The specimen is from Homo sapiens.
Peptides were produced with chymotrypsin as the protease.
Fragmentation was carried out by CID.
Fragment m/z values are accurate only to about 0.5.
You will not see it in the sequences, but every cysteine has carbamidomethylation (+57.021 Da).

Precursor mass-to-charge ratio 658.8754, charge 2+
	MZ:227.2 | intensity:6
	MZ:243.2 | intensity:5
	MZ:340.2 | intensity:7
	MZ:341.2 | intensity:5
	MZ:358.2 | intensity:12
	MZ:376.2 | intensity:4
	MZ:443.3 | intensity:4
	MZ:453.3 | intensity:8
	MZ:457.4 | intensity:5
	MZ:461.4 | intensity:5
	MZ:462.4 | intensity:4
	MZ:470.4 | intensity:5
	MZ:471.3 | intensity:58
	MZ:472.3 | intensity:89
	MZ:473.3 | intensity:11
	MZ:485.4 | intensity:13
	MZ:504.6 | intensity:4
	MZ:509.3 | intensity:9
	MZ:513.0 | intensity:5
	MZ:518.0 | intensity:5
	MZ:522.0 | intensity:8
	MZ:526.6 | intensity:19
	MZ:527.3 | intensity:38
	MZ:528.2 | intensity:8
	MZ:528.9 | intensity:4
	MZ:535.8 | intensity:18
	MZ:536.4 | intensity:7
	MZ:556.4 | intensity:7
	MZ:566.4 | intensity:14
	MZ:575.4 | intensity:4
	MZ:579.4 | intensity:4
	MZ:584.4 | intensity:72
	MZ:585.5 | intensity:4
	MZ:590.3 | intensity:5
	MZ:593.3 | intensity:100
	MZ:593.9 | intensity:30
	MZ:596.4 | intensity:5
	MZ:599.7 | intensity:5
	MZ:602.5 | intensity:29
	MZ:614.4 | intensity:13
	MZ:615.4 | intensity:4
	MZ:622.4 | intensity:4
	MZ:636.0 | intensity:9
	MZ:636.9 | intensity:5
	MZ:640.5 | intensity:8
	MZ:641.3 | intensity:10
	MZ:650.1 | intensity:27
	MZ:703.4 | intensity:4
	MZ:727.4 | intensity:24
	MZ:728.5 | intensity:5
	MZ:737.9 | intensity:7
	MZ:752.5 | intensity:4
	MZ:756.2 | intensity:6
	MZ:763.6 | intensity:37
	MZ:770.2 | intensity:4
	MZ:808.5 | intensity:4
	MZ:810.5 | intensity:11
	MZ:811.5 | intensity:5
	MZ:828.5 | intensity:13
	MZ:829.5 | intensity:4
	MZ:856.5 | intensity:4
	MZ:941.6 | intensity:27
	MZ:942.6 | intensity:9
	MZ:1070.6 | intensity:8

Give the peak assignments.
376.2 y3 +EDL, 590.3 y5 +TL, 703.4 y6 +L, 485.4 b4, 614.4 b5 +E, 727.4 b6 +L, 828.5 b7 +T, 941.6 b8 +L, 471.3 b8 2+, 1070.6 b9 +E, 535.8 b9 2+, 593.3 b10 2+ +D, 358.2 y3-H2O, 227.2 b2-NH3, 340.2 b3-NH3, 596.4 b5-H2O, 810.5 b7-H2O, 457.4 a4, 650.1 prec-H2O 2+, 728.5 b6 13C, 829.5 b7 13C, 942.6 b8 13C

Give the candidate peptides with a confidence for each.
SRLKELTLEDL (confidence 99%)

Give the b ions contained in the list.
b4, b5, b6, b7, b8, b9 and b10.

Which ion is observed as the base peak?
The signal at m/z 593.3 is annotated b10 2+: the first 10 residues (SRLKELTLED), charge 2+.

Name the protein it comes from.
Monocyte differentiation antigen CD14 (CD14, P08571), residues 116 to 126.

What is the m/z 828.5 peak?
m/z 828.5 is b7: the first 7 residues (SRLKELT), charge 1+.